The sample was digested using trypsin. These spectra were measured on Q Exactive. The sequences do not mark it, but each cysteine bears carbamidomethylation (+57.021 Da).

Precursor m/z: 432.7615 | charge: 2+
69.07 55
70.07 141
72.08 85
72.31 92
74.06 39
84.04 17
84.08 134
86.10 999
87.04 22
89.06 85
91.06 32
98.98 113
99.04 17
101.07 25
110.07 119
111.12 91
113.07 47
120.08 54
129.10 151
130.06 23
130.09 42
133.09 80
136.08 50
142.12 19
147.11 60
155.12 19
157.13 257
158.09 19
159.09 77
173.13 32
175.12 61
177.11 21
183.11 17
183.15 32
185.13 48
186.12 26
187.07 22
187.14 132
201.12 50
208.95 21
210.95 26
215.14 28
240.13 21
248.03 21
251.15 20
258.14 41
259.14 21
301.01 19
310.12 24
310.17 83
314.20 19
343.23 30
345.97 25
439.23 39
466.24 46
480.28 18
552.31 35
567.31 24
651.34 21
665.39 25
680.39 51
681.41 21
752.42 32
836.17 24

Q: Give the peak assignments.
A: 147.11 y1 +K, 310.17 y2 +Y, 480.28 y4 +GL, 567.31 y5 +S, 680.39 y6 +L, 185.13 b2 +AI, 129.10 y1-18, 130.09 y1-17, 157.13 a2, 240.13 internal-LSG-18, 258.14 internal-LSG, 314.20 internal-ILS, 84.08 imm K-17, 86.10 imm L/I, 136.08 imm Y

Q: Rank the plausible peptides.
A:
1. AILSGLYK: very strong

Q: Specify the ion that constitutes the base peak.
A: The peak at m/z 86.10 is the ion imm L/I, which here means the immonium ion of leucine or isoleucine.

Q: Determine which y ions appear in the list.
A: y1, y2, y4, y5 and y6.

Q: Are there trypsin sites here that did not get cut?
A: No, none.

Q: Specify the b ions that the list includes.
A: b2.